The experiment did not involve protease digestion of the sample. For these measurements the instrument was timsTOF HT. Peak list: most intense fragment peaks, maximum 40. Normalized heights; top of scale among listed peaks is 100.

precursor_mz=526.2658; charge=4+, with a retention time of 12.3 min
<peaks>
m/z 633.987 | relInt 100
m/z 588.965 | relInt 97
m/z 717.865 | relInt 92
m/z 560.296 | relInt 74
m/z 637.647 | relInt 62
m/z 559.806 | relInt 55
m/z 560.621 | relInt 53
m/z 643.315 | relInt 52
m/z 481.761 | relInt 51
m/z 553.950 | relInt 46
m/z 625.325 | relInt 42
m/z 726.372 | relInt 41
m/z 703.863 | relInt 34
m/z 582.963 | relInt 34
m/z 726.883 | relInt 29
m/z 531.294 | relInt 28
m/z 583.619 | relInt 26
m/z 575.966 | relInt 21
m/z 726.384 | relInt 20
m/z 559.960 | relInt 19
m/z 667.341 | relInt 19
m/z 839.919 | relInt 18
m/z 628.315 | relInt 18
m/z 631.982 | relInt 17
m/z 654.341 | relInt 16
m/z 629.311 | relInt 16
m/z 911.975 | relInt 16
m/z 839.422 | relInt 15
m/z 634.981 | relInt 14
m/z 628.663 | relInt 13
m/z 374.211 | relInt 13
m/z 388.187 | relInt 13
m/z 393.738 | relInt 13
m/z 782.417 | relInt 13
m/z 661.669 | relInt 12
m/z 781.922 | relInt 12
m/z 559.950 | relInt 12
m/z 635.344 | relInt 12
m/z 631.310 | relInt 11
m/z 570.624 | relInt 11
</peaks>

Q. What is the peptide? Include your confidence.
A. RPRHQGVMVGMGQKDSYVG, secure

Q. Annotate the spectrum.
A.
481.761: b(8)++
531.294: b(9)++
559.806: b(10)++
625.325: b(11)++
717.865: b(13)++
781.922: b(14)++
839.422: b(15)++
559.950: b(15)+++
588.965: b(16)+++
643.315: b(17)+++
782.417: b(14)++ 13C
839.919: b(15)++ 13C

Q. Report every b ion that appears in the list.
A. b8, b9, b10, b11, b13, b14, b15, b16 and b17.

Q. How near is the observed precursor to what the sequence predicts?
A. +1.5 ppm, based on a calculated m/z of 526.2650.